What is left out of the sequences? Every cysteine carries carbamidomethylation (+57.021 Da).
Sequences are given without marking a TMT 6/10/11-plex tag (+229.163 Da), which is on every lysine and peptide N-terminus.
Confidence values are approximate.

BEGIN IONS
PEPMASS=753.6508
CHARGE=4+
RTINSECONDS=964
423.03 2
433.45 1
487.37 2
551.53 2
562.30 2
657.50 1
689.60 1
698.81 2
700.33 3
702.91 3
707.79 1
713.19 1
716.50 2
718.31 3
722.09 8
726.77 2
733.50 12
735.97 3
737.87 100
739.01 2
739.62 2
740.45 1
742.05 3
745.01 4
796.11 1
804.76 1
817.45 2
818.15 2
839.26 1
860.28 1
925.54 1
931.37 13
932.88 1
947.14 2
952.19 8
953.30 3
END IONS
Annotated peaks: 702.91 is y8++, 818.15 is y10++, 947.14 is y12-H2O++
Peptide matches: {"KQEEQM(ox)ETEQQNKDEGK": "fairly confident, 90%"}
Theoretical neutral mass: 3010.5689 Da
Error: +1.7 ppm
Matched intensity: 4%
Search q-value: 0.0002
Protein match: PC4 and SFRS1-interacting protein (PSIP1, O75475)
Taxon: Homo sapiens

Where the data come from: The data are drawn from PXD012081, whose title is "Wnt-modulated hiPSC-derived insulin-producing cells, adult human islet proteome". Species of origin: Homo sapiens. Recorded for this sample: run type: fraction series; material: hiPSC-derived pancreatic endocrine cells and adult pancreatic islets (mixed in TMT pool); extract: basic pH reversed-phase peptide fraction. The digest was prepared with trypsin. Run on Orbitrap Fusion, fragmented with CID. Fragment tolerance: 0.5 m/z.